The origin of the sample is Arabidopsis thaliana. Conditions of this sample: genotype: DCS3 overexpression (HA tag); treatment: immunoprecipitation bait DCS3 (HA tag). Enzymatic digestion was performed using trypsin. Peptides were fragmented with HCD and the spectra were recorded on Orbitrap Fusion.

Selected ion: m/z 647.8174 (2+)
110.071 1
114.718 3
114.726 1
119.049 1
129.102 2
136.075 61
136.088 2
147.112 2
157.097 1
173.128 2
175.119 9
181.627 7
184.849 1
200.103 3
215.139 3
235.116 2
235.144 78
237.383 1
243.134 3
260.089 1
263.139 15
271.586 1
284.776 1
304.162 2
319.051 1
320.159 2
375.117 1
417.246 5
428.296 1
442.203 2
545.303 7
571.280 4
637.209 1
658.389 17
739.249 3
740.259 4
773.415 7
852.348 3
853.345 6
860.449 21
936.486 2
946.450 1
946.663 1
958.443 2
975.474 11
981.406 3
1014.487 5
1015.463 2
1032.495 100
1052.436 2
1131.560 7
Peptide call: YVGN(deam)SDLQLER, probability 0.99
Modified residues: deamidation on N4
Chemical formula: C55H87N15O21
Precursor mass error: +0.1 ppm
Backbone bonds with an ion: 10 of 10
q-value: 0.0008
Order not shown by the fragments: none
Annotated peaks: 129.102 [int(VG-28)] | 136.075 [immonium Y] | 157.097 [int(VG)] | 175.119 [y(1)] | 215.139 [int(LE-28)] | 235.144 [a(2)] | 243.134 [int(LE)] | 260.089 [int(GN(deam)S)] | 263.139 [b(2)] | 304.162 [y(2)] | 320.159 [b(3)] | 375.117 [int(GN(deam)SD)] | 417.246 [y(3)] | 545.303 [y(4)] | 658.389 [y(5)] | 773.415 [y(6)] | 860.449 [y(7)] | 958.443 [y(8)-17] | 975.474 [y(8)] | 1014.487 [y(9)-18] | 1015.463 [y(9)-17] | 1032.495 [y(9)] | 1131.560 [y(10)]